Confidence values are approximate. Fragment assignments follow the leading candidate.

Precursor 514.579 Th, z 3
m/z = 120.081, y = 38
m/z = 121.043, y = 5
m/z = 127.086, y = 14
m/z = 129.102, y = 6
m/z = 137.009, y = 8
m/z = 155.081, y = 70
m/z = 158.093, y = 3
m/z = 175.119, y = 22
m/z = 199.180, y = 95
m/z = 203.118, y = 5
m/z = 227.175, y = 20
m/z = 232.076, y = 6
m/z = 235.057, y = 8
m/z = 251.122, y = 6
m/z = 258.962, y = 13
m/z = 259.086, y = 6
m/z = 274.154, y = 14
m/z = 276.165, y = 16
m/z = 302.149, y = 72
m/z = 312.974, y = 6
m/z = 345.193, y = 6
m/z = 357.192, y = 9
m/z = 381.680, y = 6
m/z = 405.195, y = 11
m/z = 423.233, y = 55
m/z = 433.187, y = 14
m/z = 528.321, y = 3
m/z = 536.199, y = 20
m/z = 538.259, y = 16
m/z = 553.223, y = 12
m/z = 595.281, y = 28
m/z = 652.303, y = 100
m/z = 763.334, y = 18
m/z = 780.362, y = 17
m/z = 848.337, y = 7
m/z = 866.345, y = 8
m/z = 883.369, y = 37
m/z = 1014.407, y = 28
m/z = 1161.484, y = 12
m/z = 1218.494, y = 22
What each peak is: imm. F at 120.081, PG-CO internal at 127.086, PG internal at 155.081, y1-NH3+ at 158.093, y1+ at 175.119, a2+ at 199.180, y3-H2O++ at 203.118, b2+ at 227.175, CQ internal at 232.076, MC internal at 235.057, y2+ at 276.165, PGF internal at 302.149, y7-H2O++ at 381.680, y3+ at 423.233, y8-H2O++ at 433.187, b5+ at 528.321, PGFMC internal at 536.199, y4+ at 538.259, y5+ at 595.281, y6+ at 652.303, y7-NH3+ at 763.334, y7+ at 780.362, y8-NH3+ at 866.345, y8+ at 883.369, y9+ at 1014.407, y10+ at 1161.484, y11+ at 1218.494
Best match: IIPGFMCQGGDFTR - 0.99
Modified residues: none
Share of listed intensity explained: 88%
Cleavages seen: 12 of 13
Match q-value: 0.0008
Residues the ladder does not order: none

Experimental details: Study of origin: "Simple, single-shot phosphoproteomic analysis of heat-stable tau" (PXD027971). Organisms in this study: Macaca mulatta and Rattus norvegicus. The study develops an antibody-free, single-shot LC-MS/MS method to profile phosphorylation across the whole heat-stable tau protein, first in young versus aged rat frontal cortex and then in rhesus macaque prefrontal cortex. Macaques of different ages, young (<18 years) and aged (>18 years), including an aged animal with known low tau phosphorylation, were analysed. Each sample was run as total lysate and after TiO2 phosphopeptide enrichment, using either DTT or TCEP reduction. Sample conditions: material: dorsolateral prefrontal cortex; time: 7 years of age; age group: young; extract: heat-stable fraction, total lysate (unenriched). Enzyme: trypsin. The mass spectrometer used for acquisition was Q Exactive.